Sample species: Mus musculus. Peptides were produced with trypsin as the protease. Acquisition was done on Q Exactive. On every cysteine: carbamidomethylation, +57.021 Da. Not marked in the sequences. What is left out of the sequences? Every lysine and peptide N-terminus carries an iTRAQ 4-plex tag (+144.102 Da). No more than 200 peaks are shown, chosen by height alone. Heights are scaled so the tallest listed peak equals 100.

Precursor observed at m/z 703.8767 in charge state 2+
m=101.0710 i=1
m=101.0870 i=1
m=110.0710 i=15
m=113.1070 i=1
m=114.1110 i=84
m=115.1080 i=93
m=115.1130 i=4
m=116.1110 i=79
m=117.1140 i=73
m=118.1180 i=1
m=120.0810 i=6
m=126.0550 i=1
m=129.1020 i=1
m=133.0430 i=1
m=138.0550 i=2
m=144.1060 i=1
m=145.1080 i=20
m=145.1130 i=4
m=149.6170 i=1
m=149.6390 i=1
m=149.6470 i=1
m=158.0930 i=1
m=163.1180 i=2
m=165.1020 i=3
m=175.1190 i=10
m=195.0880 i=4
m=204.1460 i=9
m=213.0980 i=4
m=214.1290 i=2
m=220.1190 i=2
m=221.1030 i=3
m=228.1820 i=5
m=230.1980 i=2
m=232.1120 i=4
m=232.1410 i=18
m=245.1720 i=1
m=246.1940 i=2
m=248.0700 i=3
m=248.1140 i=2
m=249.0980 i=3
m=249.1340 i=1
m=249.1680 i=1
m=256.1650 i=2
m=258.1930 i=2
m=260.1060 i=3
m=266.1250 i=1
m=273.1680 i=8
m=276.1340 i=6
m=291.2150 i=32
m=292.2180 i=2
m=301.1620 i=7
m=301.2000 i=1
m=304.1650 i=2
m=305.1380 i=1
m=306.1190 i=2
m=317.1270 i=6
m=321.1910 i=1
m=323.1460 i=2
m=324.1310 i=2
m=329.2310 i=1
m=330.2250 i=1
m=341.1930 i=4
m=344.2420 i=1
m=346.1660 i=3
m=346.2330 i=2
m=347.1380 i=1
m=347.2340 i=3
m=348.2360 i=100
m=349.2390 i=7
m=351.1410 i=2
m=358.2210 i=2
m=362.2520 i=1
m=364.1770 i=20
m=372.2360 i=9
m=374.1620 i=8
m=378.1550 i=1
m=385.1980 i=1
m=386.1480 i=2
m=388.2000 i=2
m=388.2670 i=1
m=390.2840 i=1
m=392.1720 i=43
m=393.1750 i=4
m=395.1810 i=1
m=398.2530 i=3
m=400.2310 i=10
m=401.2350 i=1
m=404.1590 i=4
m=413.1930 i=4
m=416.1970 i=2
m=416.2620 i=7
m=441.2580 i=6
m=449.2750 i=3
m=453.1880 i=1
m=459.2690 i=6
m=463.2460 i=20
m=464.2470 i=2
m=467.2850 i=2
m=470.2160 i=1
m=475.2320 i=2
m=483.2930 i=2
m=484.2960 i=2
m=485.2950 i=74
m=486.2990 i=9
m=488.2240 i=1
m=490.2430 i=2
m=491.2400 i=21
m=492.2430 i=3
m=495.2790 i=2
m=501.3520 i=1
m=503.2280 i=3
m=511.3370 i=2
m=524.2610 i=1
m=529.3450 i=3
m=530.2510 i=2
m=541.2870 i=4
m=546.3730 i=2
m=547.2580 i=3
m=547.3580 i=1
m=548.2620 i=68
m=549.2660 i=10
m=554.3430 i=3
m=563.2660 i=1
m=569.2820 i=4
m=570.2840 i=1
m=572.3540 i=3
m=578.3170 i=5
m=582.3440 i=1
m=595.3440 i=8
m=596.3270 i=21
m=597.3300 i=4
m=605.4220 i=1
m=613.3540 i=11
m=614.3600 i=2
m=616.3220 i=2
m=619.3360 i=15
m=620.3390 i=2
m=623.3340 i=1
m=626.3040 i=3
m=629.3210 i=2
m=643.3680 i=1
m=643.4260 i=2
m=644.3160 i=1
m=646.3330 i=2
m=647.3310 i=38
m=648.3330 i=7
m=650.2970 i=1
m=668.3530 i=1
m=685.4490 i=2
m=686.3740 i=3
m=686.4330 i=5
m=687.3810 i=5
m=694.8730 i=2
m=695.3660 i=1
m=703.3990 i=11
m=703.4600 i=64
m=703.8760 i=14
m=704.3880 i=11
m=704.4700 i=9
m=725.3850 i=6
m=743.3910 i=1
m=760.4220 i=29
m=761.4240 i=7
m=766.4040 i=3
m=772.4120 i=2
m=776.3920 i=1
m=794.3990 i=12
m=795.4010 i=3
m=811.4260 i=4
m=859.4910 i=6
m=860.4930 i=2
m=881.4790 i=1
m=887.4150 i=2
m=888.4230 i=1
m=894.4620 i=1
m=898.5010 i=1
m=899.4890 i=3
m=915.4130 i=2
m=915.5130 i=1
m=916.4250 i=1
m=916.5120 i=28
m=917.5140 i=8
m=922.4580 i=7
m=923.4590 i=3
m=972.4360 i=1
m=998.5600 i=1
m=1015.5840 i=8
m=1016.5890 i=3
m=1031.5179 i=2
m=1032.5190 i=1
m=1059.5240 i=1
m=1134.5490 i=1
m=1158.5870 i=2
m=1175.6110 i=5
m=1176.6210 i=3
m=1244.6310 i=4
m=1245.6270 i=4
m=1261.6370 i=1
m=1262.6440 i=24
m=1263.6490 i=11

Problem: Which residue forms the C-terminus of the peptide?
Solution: K (lysine).

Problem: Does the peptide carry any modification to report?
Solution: Nope.

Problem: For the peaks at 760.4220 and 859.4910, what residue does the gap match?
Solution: The distance between the peaks is 99.0690, which fits the residue mass of valine (V), 99.0684.

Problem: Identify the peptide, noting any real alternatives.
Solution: SCVGVFQHGK, secure

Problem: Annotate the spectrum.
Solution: 101.07 imm. Q, 110.07 imm. H, 114.11 tag reporter, 115.11 tag reporter, 115.11 tag reporter, 116.11 tag reporter, 117.11 tag reporter, 118.12 tag reporter 13C, 120.08 imm. F, 133.04 imm. C(cam), 145.11 cleaved tag, 195.09 internal HG, 204.15 a1, 232.11 internal CV-28, 232.14 b1, 256.17 internal VGV, 260.11 internal CV, 266.13 internal QH, 276.13 internal FQ, 291.22 y1, 292.22 y1 13C, 304.17 internal GVF, 317.13 internal CVG, 323.15 internal QHG, 330.23 y2-18, 348.24 y2, 349.24 y2 13C, 364.18 a2, 374.16 b2-18, 392.17 b2, 393.18 b2 13C, 413.19 internal FQH, 416.20 internal CVGV, 463.25 a3, 464.25 a3 13C, 467.29 y3-18, 470.22 internal FQHG, 485.30 y3, 486.30 y3 13C, 491.24 b3, 492.24 b3 13C, 530.25 b4-18, 548.26 b4, 549.27 b4 13C, 595.34 y4-18, 596.33 y4-17, 597.33 y4-17 13C, 613.35 y4, 614.36 y4 13C, 619.34 a5, 620.34 a5 13C, 629.32 b5-18, 647.33 b5, 648.33 b5 13C, 694.87 precursor-18(2+), 695.37 precursor-17(2+), 703.88 precursor(2+), 743.39 y5-17, 760.42 y5, 761.42 y5 13C, 766.40 a6, 776.39 b6-18, 794.40 b6, 795.40 b6 13C, 859.49 y6, 860.49 y6 13C, 894.46 a7, 899.49 y7-17, 916.51 y7, 917.51 y7 13C, 922.46 b7, 923.46 b7 13C, 998.56 y8-17, 1015.58 y8, 1016.59 y8 13C, 1031.52 a8, 1032.52 a8 13C, 1059.52 b8, 1158.59 y9-17, 1175.61 y9, 1176.62 y9 13C